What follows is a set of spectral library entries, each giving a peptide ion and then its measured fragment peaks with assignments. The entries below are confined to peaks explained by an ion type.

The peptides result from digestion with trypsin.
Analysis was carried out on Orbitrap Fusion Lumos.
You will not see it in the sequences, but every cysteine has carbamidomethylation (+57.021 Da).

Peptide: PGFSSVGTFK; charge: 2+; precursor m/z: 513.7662
120.080,2314 = F immonium
127.086,1031 = a2
129.102,1592 = y1-H2O
130.086,699 = y1-NH3
147.112,1514 = y1
155.081,3828 = b2
187.107,345 = int(SV)
274.154,438 = a3
294.181,1166 = y2
302.149,711 = b3
395.228,844 = y3
434.238,452 = y4-H2O
452.250,2534 = y4
456.236,337 = y9-H2O++
551.314,558 = y5
638.345,2466 = y6
725.380,4187 = y7
854.431,468 = y8-H2O
872.441,3479 = y8
911.466,1180 = y9-H2O
929.468,10000 = y9
Confidence in the match: 99%

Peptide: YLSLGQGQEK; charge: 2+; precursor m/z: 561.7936
129.102,498 = y1-H2O
130.086,285 = y1-NH3
136.075,4817 = Y immonium
147.113,357 = y1
173.129,359 = int(LS-CO)
186.087,291 = int(GQ)
201.123,367 = int(LS)
249.159,5210 = a2
258.145,301 = y2-H2O
276.154,142 = y2
277.154,1378 = b2
346.176,809 = b3-H2O
364.186,664 = b3
386.202,491 = y3-H2O
387.190,273 = y3-NH3
404.214,238 = y3
461.234,1367 = y4
572.267,338 = y5-NH3
589.299,265 = y5
629.293,406 = y6-NH3
646.315,4021 = y6
759.396,2004 = y7
828.422,457 = y8-H2O
829.410,590 = b8-H2O
846.430,10000 = y8
959.517,797 = y9
Confidence in the match: 99%

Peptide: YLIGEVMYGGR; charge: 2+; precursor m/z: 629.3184
136.075,3022 = Y immonium
171.112,328 = int(IG)
175.119,496 = y1
199.181,745 = int(LI-CO)
201.123,529 = int(EV-CO)
227.176,424 = int(LI)
229.117,292 = int(EV)
249.159,4639 = a2
277.155,2250 = b2
286.140,433 = int(GEV)
289.160,436 = y3
300.158,336 = int(IGE)
452.227,1008 = y4
566.248,495 = y5-NH3
583.268,1506 = y5
682.335,1735 = y6
811.379,1010 = y7
868.399,10000 = y8
981.485,7661 = y9
1094.571,668 = y10
Confidence in the match: 99%